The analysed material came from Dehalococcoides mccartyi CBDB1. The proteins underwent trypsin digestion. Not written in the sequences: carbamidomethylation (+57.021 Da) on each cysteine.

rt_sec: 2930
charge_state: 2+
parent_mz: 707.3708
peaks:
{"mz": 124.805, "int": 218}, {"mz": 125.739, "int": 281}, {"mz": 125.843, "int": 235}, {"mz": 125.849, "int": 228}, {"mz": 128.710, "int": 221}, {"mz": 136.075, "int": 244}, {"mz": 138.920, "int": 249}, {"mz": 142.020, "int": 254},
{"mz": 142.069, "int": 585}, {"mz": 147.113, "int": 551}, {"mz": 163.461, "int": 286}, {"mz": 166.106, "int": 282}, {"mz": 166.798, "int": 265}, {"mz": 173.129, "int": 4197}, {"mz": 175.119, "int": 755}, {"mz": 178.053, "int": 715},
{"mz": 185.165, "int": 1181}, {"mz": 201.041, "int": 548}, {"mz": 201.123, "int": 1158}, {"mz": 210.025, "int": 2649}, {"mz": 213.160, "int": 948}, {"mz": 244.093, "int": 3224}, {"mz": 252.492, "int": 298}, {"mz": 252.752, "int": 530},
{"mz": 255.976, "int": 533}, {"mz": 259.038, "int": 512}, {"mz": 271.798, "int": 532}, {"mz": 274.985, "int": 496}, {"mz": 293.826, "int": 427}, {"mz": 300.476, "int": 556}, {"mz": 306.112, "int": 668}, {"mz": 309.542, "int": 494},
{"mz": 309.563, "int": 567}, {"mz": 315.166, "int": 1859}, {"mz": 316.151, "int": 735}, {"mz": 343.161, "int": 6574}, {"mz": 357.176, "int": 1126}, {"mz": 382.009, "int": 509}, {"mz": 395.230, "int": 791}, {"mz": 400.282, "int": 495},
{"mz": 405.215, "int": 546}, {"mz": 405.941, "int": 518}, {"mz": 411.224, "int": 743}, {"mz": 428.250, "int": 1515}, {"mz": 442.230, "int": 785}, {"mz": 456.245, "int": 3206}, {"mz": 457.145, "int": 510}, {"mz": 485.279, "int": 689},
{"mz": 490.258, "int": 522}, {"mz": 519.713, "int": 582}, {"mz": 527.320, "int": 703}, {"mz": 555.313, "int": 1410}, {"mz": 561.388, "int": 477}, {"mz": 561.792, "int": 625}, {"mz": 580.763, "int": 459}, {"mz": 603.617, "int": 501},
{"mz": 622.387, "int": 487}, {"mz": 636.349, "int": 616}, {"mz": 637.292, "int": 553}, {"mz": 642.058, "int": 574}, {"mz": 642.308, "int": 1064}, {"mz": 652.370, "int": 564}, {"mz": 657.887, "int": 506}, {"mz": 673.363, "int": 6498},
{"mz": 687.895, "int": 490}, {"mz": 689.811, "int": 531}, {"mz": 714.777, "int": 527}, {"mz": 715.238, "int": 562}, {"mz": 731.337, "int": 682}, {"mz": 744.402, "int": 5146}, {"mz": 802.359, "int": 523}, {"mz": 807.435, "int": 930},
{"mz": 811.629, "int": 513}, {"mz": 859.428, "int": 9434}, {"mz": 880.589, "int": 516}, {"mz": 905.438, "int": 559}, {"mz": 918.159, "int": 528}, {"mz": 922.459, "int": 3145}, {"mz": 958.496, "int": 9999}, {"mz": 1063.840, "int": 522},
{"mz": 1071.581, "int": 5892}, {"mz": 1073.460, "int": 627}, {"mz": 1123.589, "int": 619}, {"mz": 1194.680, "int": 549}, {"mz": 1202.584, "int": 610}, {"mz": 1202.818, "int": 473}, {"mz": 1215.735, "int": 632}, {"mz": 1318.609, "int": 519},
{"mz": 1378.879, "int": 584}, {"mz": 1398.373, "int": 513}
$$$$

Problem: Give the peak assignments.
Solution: y(1) (175.119) | y(6) (673.363) | y(7) (744.402) | y(8) (859.428) | y(9) (958.496) | y(10) (1071.581) | b(3) (244.093) | b(4) (343.161) | b(5) (456.245) | b(6) (555.313) | a(4) (315.166) | a(5) (428.250) | a(6) (527.320) | internal SL-CO (173.129) | internal VI-CO (185.165) | internal SL (201.123) | internal VI (213.160)

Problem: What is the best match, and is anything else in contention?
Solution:
1) GGEVIVDAPSNSLR: 99%

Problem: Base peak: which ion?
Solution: That peak, m/z 958.496, is y(9): the last 9 residues (VDAPSNSLR), charge 1+.

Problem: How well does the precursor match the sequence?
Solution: The expected m/z is 707.3703, making the error +0.8 ppm.

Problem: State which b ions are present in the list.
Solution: b3, b4, b5 and b6.

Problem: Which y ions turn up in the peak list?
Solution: y1, y6, y7, y8, y9 and y10.